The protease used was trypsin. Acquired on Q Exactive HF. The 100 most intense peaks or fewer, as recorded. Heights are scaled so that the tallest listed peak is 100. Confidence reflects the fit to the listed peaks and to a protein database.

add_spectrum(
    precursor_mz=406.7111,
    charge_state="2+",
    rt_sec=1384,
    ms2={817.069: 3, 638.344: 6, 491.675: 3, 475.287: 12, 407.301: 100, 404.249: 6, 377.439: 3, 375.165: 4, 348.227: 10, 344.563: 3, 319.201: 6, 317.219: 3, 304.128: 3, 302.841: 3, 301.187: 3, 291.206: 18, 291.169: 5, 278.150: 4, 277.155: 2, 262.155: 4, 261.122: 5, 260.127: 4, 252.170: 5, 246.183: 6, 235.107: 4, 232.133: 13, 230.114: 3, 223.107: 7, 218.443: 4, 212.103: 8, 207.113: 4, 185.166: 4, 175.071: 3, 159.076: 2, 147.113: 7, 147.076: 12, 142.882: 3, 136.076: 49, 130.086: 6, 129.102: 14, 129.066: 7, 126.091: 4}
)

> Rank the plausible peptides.
SSYASAVK
Conf.: 99%
Alternative assignments: nothing close

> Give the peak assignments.
147.113 -> y1, 246.183 -> y2, 317.219 -> y3, 404.249 -> y4, 475.287 -> y5, 638.344 -> y6, 175.071 -> b2, 129.102 -> y1-H2O, 130.086 -> y1-NH3, 147.076 -> a2, 159.076 -> int. AS, 207.113 -> int. YA-CO, 212.103 -> int. ASA-H2O, 230.114 -> int. ASA, 235.107 -> int. YA, 136.076 -> imm. Y

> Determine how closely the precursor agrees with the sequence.
The expected m/z is 406.7111, making the error +0.1 ppm.